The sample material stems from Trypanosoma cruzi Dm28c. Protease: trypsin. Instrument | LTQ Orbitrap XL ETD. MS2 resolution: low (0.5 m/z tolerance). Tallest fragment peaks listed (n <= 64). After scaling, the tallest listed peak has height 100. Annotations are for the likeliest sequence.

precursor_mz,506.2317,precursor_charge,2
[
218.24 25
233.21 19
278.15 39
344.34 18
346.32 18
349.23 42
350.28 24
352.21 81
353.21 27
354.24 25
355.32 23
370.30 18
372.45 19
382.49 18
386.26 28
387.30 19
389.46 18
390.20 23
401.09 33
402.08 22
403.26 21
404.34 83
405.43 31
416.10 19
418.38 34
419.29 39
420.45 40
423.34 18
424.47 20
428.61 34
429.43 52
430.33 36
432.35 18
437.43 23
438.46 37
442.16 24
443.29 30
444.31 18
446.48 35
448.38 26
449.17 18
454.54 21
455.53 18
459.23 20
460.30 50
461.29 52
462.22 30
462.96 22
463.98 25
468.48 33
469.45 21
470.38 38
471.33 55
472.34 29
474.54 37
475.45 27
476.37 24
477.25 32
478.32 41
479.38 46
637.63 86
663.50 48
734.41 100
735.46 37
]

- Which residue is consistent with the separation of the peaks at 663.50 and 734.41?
  The gap equals 70.91 and corresponds to alanine (A), which has a residue mass of 71.04.

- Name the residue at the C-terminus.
  Lysine [K].

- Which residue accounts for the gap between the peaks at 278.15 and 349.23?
  A difference of 71.08 is observed; it matches alanine (A), residue mass 71.04.

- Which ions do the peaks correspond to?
    218.24 y2 +AK
  404.34 y4 +GE
  663.50 y6 +C(cam)V
  734.41 y7 +A
  278.15 b2 +YN
  349.23 b3 +A
  386.26 y4-H2O
  405.43 y4+i
  735.46 y7+i

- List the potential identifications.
  1. YNAC(cam)VGEAK (good, 95%)

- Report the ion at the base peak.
  m/z 734.41 is y7: the last 7 residues (ACVGEAK), charge 1+.

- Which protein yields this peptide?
  Mevalonate kinase (TCDM_05528, V5BIH8), residues 98 to 106.

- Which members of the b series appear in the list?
  b2 and b3.